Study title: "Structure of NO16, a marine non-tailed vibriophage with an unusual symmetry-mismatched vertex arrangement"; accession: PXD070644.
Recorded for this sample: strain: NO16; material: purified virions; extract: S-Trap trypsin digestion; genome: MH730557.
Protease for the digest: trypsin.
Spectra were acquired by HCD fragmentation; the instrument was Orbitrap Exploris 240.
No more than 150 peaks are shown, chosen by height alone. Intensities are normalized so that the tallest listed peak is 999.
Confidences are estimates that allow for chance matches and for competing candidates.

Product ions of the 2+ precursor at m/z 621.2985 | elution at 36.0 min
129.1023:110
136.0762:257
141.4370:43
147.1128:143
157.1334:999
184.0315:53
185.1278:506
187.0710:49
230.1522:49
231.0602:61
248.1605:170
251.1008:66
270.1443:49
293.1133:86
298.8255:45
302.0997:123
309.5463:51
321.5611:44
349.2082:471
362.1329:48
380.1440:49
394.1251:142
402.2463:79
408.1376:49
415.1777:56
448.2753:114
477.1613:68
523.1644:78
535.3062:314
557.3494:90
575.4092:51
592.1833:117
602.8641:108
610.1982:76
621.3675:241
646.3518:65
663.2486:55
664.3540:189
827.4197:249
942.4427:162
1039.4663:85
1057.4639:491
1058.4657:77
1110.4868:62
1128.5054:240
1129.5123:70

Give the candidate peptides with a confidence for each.
* LADDYESVTTK (high)

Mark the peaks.
129.1023 -> y1-H2O | 136.0762 -> Y immonium | 147.1128 -> y1 | 157.1334 -> a2 | 185.1278 -> b2 | 187.0710 -> internal AD | 230.1522 -> y2-H2O | 231.0602 -> internal DD | 248.1605 -> y2 | 293.1133 -> internal YE | 302.0997 -> internal ADD | 349.2082 -> y3 | 362.1329 -> internal YES-H2O | 380.1440 -> internal YES | 394.1251 -> internal DDY | 408.1376 -> internal DYE | 415.1777 -> b4 | 448.2753 -> y4 | 523.1644 -> internal DDYE | 535.3062 -> y5 | 646.3518 -> y6-H2O | 664.3540 -> y6 | 827.4197 -> y7 | 942.4427 -> y8 | 1039.4663 -> y9-H2O | 1057.4639 -> y9 | 1058.4657 -> y9 isotope | 1110.4868 -> y10-H2O | 1128.5054 -> y10 | 1129.5123 -> y10 isotope

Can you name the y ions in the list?
y1, y2, y3, y4, y5, y6, y7, y8, y9 and y10.

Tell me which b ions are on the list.
b2 and b4.

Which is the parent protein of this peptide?
Probable cytosol aminopeptidase (pepA, A0A191W6A9, Vibrio anguillarum), residues 210 to 220.

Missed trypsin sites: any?
Missed sites: 0.